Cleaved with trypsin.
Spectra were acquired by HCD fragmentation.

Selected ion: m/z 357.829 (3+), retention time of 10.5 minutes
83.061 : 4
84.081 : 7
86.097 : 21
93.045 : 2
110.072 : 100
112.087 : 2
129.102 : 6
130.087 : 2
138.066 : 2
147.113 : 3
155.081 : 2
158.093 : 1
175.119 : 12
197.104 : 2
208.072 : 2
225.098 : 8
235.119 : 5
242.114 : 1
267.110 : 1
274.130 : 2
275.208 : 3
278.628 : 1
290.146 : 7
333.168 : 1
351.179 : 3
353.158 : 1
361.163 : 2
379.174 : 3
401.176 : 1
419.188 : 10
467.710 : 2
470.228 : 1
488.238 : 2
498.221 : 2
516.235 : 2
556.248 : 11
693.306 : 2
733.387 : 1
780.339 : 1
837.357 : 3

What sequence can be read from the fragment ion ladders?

From precursor m/z 357.829 and charge 3+, the neutral mass comes to 1070.465 Da.

y series, read from the C-terminus, starting from water plus a proton (19.018):
y1 175.119: +156.101 = R
y2 290.146: +115.027 = D
y3 419.188: +129.042 = E
y4 556.248: +137.060 = H
y5 693.306: +137.058 = H
y6 780.339: +87.033 = S
y7 837.357: +57.018 = G
Step from the final y ion to the whole peptide (MH+): 234.12 = possibly A + Y, or F + S, or H + P (order not shown)

Stepping through the b ions from the N-terminus, beginning from a proton (1.007):
b2 235.119: +234.112 = possibly A + Y, or F + S, or H + P (order not shown)
b4 379.174: +144.055 = possibly G + S (order not shown)
b5 516.235: +137.061 = H

The steps fix [gap 234.112]GSHHEDR, where a mass stands for residues that they leave open.

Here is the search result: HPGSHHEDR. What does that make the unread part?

234.112 Da is HP, whose residues add up to 234.112.
Peptide mass: 1070.464 Da (calculated).

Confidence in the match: 0.99
Peak annotations: {"immonium H": 110.07, "y1": 175.12, "y4": 556.25, "y3": 419.19, "internal SH": 225.10, "y2": 290.15, "b2": 235.12, "y7": 837.36, "a4": 351.18, "b4": 379.17, "internal SH-CO": 197.10, "y8++": 467.71, "b3-H2O": 274.13, "internal PG": 155.08, "b5": 516.24, "immonium R-NH3": 112.09, "b5-H2O": 498.22, "b4-H2O": 361.16, "a5": 488.24, "y5": 693.31, "y4++": 278.63, "y3-H2O": 401.18, "y6": 780.34, "y1-NH3": 158.09, "internal PGS": 242.11, "internal HE": 267.11}